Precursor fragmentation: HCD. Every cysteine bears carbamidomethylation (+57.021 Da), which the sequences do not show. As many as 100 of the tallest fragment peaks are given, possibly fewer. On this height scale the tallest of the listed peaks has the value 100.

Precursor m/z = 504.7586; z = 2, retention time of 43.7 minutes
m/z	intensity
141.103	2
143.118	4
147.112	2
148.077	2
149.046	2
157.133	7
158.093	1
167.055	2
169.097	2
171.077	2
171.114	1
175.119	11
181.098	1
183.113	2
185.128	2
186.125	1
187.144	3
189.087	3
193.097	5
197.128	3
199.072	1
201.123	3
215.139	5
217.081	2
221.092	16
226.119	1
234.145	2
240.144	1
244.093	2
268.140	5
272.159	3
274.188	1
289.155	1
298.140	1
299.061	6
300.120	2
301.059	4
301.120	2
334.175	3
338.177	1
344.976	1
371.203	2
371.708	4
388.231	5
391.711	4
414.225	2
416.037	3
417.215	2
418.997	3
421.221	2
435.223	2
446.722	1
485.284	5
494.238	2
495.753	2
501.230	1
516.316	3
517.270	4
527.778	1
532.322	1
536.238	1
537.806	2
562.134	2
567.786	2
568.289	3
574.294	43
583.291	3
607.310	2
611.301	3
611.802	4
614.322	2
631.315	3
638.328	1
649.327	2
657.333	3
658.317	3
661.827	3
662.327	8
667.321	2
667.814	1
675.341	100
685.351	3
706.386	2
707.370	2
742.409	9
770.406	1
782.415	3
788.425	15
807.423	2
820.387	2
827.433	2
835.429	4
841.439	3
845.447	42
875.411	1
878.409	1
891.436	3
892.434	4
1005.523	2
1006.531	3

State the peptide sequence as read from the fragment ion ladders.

With a charge of 2+, the precursor at m/z 504.7586 amounts to 1007.503 Da as a neutral molecule.

y-ion series, C-terminus onward, starting at 19.018 (water plus a proton):
y1 175.119: +156.101 = R
y2 274.188: +99.069 = V
y3 388.231: +114.043 = N
y4 517.270: +129.039 = E
y5 574.294: +57.024 = G
y6 675.341: +101.047 = T
y7 788.425: +113.084 = L/I
y8 845.447: +57.022 = G
Last y ion to whole peptide (MH+): 163.06 = Y

Here is the b series, read from the N-terminus and starting from a proton (1.007):
b2 221.092: +220.085 = possibly G + Y (order not shown)
b3 334.175: +113.083 = L/I
b4 435.223: +101.048 = T

The peptide that matches is YGITGENVR, with a calculated mass of 1007.504 Da. Note that the steps do not separate L from I.

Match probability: 0.99
Peaks accounted for:
- internal GI-CO, 143.118
- y1-NH3, 158.093
- internal GI, 171.114
- y1, 175.119
- internal IT-CO, 187.144
- a2, 193.097
- internal IT-H2O, 197.128
- internal IT, 215.139
- b2, 221.092
- internal EN, 244.093
- internal GIT, 272.159
- y2, 274.188
- b3, 334.175
- y6^2, 338.177
- y3-NH3, 371.203
- y3, 388.231
- y8-H2O^2, 414.225
- b4-H2O, 417.215
- b4, 435.223
- p-H2O^2, 495.753
- y4, 517.270
- y5, 574.294
- y6-H2O, 657.333
- y6-NH3, 658.317
- y6, 675.341
- y7, 788.425
- y8-H2O, 827.433
- y8, 845.447